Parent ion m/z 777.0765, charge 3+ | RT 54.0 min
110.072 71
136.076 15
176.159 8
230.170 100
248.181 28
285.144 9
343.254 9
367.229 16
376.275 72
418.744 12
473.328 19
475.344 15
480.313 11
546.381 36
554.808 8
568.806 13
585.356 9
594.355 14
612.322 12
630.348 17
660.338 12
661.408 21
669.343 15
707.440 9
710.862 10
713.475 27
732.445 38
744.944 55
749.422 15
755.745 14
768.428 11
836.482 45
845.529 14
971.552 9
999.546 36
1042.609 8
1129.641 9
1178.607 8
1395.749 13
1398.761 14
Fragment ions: 376.28 y(1) +K[+229.1629], 475.34 y(2) +V, 546.38 y(3) +A, 661.41 y(4) +D, 732.45 y(5) +A, 845.53 y(6) +I, 367.23 b(1) +[+229.1629]-H, 480.31 b(2) +L, 594.36 b(3) +N, 707.44 b(4) +L, 836.48 b(5) +E, 418.74 b(5) 2+, 999.55 b(6) +Y, 568.81 b(7) 2+ +H, 612.32 b(8) 2+ +S, 669.34 b(9) 2+ +N, 1042.61 y(8)-CH4SO, 1129.64 y(9)-CH4SO, 660.34 b(9)-H2O 2+, 971.55 a(6), 110.07 imm(H), 136.08 imm(Y), 230.17 cleaved tag
Peptide: [+229.1629]-HLNLEYHSNM[+15.9949]IADAVK[+229.1629]
Certainty: almost certain, 99%
Not ruled out: none
Mods: a TMT 6/10/11-plex tag on the N-terminus, oxidation on M10 and a TMT 6/10/11-plex tag on K16
Chemical formula: C97[13C]8H167N25[15N]2O30S
Share of listed intensity explained: 69%
Cleavages seen: 15 of 15
Measured neutral mass: 2328.208 Da

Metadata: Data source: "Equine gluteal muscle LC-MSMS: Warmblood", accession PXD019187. Species: Equus caballus. The digesting enzyme was trypsin. Measurements were performed with Q Exactive HF as the instrument.